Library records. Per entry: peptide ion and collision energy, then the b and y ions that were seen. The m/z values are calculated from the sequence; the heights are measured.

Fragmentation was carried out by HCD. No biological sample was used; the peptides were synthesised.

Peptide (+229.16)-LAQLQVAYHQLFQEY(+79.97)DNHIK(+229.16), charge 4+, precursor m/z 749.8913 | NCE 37
[313.713,22%] [y3^2]
[343.254,17%] [b1]
[370.734,6%] [y4^2]
[376.276,100%] [y1]
[414.291,19%] [b2]
[489.360,56%] [y2]
[542.350,40%] [b3]
[626.419,10%] [y3]
[627.364,8%] [b9^2]
[627.635,5%] [y12^3]
[655.434,25%] [b4]
[691.393,30%] [b10^2]
[740.462,9%] [y4]
[747.935,9%] [b11^2]
[751.848,15%] [y9^2]
[783.493,45%] [b5]
[808.390,15%] [y10^2]
[821.469,7%] [b12^2]
[882.561,16%] [b6]
[940.948,14%] [y12^2]
[953.598,34%] [b7]
[1057.999,8%] [y14^2]
[1098.518,7%] [y6]
[1116.661,20%] [b8]

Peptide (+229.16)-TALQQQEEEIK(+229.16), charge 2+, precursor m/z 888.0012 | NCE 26
[331.218,38%] [b1]
[376.276,100%] [y1]
[402.255,46%] [b2]
[489.360,51%] [y2]
[515.339,60%] [b3]
[618.402,33%] [y3]
[630.835,2%] [y8^2]
[643.398,57%] [b4]
[722.896,2%] [y10^2]
[747.445,30%] [y4]
[771.456,36%] [b5]
[876.488,27%] [y5]
[899.515,24%] [b6]
[1004.546,29%] [y6]
[1028.557,23%] [b7]
[1132.605,33%] [y7]
[1157.600,26%] [b8]
[1260.663,33%] [y8]
[1286.643,37%] [b9]
[1373.747,20%] [y9]
[1399.727,36%] [b10]
[1444.785,22%] [y10]

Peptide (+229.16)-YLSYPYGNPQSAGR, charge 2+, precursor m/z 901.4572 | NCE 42
[175.119,22%] [y1]
[232.140,8%] [y2]
[303.178,8%] [y3]
[390.210,11%] [y4]
[393.234,100%] [b1]
[506.318,48%] [b2]
[518.268,2%] [y5]
[593.350,54%] [b3]
[615.321,27%] [y6]
[756.413,21%] [b4]
[786.385,7%] [y8]
[949.449,3%] [y9]
[1016.529,2%] [b6]
[1046.501,18%] [y10]
[1073.551,3%] [b7]
[1187.593,3%] [b8]
[1209.565,4%] [y11]
[1296.597,5%] [y12]
[1409.681,4%] [y13]

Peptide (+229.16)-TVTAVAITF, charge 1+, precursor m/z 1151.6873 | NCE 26
[331.218,3%] [b1]
[430.286,9%] [b2]
[531.334,10%] [b3]
[602.371,27%] [b4]
[701.440,59%] [b5]
[772.477,79%] [b6]
[885.561,100%] [b7]
[986.608,44%] [b8]